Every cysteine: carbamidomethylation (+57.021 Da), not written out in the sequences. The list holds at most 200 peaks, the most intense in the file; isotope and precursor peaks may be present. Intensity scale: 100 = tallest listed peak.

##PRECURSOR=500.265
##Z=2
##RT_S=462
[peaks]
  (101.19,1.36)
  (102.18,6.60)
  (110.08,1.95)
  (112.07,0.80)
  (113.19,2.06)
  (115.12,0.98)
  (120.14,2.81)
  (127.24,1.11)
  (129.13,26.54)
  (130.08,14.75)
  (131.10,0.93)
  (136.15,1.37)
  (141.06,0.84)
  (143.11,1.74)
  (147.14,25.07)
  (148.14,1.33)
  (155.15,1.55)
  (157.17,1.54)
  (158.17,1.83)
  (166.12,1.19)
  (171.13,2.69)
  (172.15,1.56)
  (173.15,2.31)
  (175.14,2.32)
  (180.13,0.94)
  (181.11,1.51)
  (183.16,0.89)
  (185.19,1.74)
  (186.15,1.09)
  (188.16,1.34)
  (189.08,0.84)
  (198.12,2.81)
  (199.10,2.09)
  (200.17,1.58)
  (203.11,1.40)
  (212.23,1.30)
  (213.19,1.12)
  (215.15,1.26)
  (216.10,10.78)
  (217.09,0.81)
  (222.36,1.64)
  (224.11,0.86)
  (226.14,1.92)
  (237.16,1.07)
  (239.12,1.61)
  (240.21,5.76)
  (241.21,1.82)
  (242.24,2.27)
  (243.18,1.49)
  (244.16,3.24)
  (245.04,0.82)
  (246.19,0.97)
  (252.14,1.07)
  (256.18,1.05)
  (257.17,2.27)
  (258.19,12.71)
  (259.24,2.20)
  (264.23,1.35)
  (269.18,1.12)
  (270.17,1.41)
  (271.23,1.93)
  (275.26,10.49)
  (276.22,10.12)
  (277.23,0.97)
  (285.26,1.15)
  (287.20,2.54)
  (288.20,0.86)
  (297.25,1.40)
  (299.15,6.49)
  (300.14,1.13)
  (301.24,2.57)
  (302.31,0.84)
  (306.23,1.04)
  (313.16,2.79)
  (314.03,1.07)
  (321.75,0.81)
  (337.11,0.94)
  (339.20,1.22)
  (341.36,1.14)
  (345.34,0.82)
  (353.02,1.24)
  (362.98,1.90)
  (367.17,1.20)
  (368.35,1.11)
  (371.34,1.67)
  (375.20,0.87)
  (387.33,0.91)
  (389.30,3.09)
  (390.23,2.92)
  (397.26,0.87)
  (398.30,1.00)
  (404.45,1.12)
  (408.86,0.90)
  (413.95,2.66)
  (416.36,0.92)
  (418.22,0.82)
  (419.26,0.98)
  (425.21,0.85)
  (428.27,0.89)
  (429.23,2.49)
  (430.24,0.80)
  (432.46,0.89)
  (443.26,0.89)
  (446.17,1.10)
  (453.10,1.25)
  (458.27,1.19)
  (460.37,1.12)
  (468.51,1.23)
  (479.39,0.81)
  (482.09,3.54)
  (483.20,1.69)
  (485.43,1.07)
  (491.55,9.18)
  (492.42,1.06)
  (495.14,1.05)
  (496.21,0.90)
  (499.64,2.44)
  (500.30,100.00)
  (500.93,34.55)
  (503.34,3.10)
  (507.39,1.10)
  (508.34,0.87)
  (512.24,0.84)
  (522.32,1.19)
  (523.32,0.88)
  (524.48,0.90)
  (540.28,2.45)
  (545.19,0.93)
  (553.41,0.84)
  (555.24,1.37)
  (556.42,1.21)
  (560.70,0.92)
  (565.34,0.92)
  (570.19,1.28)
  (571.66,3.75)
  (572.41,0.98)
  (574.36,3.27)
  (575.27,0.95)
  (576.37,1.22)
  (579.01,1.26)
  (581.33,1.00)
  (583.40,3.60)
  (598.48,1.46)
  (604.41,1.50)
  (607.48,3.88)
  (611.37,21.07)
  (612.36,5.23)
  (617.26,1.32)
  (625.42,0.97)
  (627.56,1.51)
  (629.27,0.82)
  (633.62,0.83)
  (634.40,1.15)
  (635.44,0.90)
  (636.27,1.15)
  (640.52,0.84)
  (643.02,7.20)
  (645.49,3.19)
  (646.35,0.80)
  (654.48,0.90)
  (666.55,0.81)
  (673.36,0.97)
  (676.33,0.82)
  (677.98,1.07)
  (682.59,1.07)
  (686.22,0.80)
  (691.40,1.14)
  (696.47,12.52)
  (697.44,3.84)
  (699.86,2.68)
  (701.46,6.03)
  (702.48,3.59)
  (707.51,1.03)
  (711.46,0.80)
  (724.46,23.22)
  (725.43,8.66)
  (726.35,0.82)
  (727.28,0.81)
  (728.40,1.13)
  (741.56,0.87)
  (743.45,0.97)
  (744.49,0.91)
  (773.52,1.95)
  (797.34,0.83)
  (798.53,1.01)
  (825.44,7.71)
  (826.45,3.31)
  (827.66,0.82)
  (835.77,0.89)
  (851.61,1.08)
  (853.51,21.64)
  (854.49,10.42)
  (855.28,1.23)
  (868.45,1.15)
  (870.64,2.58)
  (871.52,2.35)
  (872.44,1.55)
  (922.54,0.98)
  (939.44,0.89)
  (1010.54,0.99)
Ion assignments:
- 147.14: y1 +K
- 276.22: y2 +E
- 389.30: y3 +L
- 460.37: y4 +A
- 604.41: y6 +GS
- 701.46: y7 +P
- 429.23: y8 2+ +R
- 143.11: b1 +[Formyl]-N
- 299.15: b2 +R
- 540.28: b5 +PGS
- 611.37: b6 +A
- 724.46: b7 +L
- 853.51: b8 +E
- 129.13: y1-H2O
- 258.19: y2-H2O
- 522.32: b5-H2O
- 115.12: a1
- 271.23: a2
- 583.40: a6
- 825.44: a8
- 491.55: parent-H2O 2+
- 612.36: b6 M+1
- 702.48: y7 M+1
- 725.43: b7 M+1
- 854.49: b8 M+1
Candidates, best first:
1. [Formyl]-NRPGSALEK (confidence 0.80)
2. none of these (confidence 0.20)

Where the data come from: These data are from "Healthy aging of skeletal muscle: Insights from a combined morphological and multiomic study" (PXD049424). Organism(s): Homo sapiens. Recorded for this sample: material: skeletal muscle biopsy; clinical group: healthy (no neuromuscular disorder); extract: whole tissue protein lysate, tryptic digest. Digestion protease: trypsin. MS instrument: Orbitrap Fusion Lumos | fragmentation: HCD. MS2 resolution: low (0.5 m/z tolerance).